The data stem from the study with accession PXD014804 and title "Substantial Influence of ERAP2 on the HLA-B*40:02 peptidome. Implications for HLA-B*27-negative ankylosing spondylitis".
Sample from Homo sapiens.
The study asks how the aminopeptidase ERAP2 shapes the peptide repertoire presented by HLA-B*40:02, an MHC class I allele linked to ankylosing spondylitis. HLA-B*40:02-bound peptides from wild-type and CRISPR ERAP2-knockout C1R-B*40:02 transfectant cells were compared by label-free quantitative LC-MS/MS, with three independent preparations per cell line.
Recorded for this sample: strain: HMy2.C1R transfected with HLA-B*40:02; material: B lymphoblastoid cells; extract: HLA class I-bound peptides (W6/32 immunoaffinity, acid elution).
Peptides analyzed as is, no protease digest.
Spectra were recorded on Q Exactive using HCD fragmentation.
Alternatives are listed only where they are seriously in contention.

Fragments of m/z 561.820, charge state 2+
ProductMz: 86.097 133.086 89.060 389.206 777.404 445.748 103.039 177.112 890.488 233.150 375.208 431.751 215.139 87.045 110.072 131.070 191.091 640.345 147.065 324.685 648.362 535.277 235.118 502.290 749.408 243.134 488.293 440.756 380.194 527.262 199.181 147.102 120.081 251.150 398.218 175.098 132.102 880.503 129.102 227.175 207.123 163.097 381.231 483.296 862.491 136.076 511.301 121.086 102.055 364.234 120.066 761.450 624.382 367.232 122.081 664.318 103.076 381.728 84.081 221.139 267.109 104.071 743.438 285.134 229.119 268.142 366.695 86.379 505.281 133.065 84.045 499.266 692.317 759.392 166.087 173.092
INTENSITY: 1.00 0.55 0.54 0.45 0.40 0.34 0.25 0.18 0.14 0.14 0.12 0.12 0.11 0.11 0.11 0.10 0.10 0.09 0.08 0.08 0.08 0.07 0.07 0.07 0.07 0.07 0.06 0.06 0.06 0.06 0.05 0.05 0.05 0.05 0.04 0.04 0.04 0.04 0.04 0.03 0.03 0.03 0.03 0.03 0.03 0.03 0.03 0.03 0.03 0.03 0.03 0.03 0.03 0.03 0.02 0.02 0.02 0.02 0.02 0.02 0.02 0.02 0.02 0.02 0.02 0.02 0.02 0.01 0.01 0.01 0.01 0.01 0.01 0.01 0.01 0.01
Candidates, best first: {"IEHFIHIIT": "65%", "IEHFIHLIT": "30%"}
Mass alone cannot separate the I and L versions.
Peak annotations (first sequence): E-H2O immonium (84.05) | L/I immonium (86.10) | y1-H2O (102.06) | H immonium (110.07) | y1 (120.07) | F immonium (120.08) | internal-II-CO (199.18) | a2 (215.14) | internal-II (227.18) | y2 (233.15) | b2 (243.13) | internal-IH (251.15) | internal-EH (267.11) | internal-HF (285.13) | internal-IHI (364.23) | b3 (380.19) | b6++ (389.21) | internal-HFI (398.22) | y7-H2O++ (431.75) | y7++ (440.76) | b7++ (445.75) | y4 (483.30) | a4 (499.27) | b8++ (502.29) | y8++ (505.28) | internal-FIHI (511.30) | b4 (527.26) | internal-HFIH (535.28) | b5 (640.35) | y6 (743.44) | a6 (749.41) | b6-H2O (759.39) | b6 (777.40) | y7-H2O (862.49) | y7 (880.50) | b7 (890.49)